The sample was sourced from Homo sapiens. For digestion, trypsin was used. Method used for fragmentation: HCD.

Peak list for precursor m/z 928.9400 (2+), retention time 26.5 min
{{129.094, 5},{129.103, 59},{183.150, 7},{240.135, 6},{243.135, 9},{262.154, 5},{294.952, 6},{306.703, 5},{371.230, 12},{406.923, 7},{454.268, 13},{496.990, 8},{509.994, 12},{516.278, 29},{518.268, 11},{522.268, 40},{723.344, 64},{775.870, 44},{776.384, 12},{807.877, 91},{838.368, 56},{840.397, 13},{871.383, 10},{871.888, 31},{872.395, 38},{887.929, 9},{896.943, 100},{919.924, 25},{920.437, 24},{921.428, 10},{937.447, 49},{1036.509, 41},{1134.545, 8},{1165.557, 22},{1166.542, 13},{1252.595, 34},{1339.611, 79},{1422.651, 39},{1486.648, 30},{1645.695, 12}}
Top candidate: IEKM[Oxidation]SSEVVDSNPYSR [99%]
Modified residues: oxidation on M4 | Error: +1.8 ppm | Share of listed intensity explained: 74% | Backbone bonds with an ion: 12 of 15 | Source protein: Ubiquitin-like modifier-activating enzyme 5 (UBA5, Q9GZZ9) | Stretches of unproven order: S11-N12, P13-Y14, S15-R16
Assigned peaks: [(243.135, "b2"), (262.154, "y2"), (371.230, "b3"), (454.268, "b4-CH4SO"), (518.268, "b4"), (522.268, "y4"), (723.344, "y6"), (807.877, "y14^2"), (838.368, "y7"), (840.397, "y15-CH4SO^2"), (872.395, "y15^2"), (896.943, "p-CH4SO^2"), (919.924, "p-H2O^2"), (920.437, "b8"), (937.447, "y8"), (1036.509, "y9"), (1134.545, "b10"), (1165.557, "y10"), (1252.595, "y11"), (1339.611, "y12"), (1422.651, "y13-CH4SO"), (1486.648, "y13")]